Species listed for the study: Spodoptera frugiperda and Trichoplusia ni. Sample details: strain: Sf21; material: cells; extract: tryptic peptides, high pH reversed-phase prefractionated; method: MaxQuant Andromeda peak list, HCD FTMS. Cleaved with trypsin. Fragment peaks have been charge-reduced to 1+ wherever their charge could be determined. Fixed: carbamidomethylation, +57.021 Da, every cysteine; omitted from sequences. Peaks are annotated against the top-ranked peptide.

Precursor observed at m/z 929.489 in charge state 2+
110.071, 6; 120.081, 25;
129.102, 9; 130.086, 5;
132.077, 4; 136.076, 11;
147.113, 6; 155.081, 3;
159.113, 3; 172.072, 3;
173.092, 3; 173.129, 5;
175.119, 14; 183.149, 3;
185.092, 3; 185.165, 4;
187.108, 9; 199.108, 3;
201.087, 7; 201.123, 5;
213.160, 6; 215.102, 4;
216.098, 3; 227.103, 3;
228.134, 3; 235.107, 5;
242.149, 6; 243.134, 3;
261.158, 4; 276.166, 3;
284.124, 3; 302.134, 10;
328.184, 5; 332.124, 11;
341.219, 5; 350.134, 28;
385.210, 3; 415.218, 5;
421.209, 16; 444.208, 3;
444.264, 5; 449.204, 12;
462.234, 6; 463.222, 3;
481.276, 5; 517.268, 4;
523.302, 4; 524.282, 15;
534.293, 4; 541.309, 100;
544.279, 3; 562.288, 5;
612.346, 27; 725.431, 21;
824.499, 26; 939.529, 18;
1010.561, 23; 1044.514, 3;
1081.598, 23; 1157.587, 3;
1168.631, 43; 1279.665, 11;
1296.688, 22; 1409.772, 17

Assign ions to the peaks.
175.12  y(1)
276.17  y(2)
541.31  y(5)
612.35  y(6)
725.43  y(7)
824.50  y(8)
939.53  y(9)
1010.56  y(10)
1081.60  y(11)
1168.63  y(12)
1296.69  y(13)
1409.77  y(14)
235.11  b(2)
350.13  b(3)
449.20  b(4)
562.29  b(5)
523.30  y(5)-H2O
524.28  y(5)-NH3
1279.67  y(13)-NH3
332.12  b(3)-H2O
544.28  b(5)-H2O
421.21  a(4)
534.29  a(5)
155.08  internal-AT-H2O
173.09  internal-AT
185.17  internal-VL-CO
187.11  internal-DV-CO
213.16  internal-VL
215.10  internal-DV
216.10  internal-QS
242.15  internal-LQ
284.12  internal-SDV-H2O
302.13  internal-SDV
328.18  internal-DVL
341.22  internal-VLQ
415.22  internal-SDVL
120.08  imm. F

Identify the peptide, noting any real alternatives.
FSDVLQSAADVLAPPATR
Match probability: 0.99

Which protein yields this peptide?
FHF complex subunit HOOK interacting protein 2A (LOC118278280, A0A9R0DHE2, Spodoptera frugiperda), residues 5 to 22 (not unique: other genes encoding it, 1).